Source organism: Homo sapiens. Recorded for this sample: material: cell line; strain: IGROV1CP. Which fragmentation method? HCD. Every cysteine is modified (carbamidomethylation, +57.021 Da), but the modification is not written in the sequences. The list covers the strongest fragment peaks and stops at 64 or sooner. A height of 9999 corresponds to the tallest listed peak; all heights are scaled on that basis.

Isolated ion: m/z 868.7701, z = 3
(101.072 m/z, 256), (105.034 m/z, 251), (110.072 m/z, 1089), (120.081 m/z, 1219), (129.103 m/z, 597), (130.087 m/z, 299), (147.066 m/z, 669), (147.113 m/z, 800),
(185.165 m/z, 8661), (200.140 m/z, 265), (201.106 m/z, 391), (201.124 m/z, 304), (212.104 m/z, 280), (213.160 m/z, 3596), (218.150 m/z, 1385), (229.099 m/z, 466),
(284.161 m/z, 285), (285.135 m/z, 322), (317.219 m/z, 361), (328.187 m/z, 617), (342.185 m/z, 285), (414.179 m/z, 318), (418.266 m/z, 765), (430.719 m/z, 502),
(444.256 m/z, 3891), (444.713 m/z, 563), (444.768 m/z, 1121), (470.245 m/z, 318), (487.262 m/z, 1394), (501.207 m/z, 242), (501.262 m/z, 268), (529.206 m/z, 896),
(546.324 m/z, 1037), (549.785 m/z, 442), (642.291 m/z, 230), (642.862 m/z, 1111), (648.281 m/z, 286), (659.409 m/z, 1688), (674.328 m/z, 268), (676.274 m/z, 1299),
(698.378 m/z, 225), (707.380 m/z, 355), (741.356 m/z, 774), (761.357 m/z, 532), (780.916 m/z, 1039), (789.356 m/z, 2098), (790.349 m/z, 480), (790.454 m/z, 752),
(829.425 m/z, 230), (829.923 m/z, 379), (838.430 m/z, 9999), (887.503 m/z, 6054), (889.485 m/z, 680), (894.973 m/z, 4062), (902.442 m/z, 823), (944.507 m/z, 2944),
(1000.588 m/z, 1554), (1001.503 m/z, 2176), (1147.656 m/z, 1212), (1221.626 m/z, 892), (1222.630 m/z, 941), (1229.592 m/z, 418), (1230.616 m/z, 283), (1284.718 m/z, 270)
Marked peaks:
- y1 +K, 147.113
- y2 +A, 218.150
- y3 +V, 317.219
- y4 +T, 418.266
- y5 +Q, 546.324
- y6 +L, 659.409
- y7 +M, 790.454
- y8 +P, 887.503
- y8^2, 444.256
- y9 +L, 1000.588
- y10 +F, 1147.656
- y11 +H, 1284.718
- y11^2, 642.862
- y12^2 +E, 707.380
- y13^2 +F, 780.916
- y14^2 +D, 838.430
- y15^2 +L, 894.973
- y16^2 +V, 944.507
- y1-H2O, 129.103
- y1-NH3, 130.087
- y2-H2O, 200.140
- y2-NH3, 201.124
- y12-H2O^2, 698.378
- y14-H2O^2, 829.425
- y14-NH3^2, 829.923
- internal VL-CO, 185.165
- internal PM-CO, 201.106
- internal VL, 213.160
- internal PM, 229.099
- internal HF, 285.135
- internal VLD, 328.187
- internal LPM, 342.185
- internal FEH, 414.179
- internal PMLQ, 470.245
- internal DFEH, 529.206
- immonium Q, 101.072
- immonium H, 110.072
- immonium F, 120.081
Putative IDs: {"DEMNVKVLDFEHFLPMLQTVAK": 0.90}
Modifications: none
Molecular formula: C118H186N28O34S2
Theoretical neutral mass: 2603.3128 Da
Mass error: -9.3 ppm
Share of listed intensity explained: 77%
Organism: Homo sapiens
Neutral mass: 2603.288 Da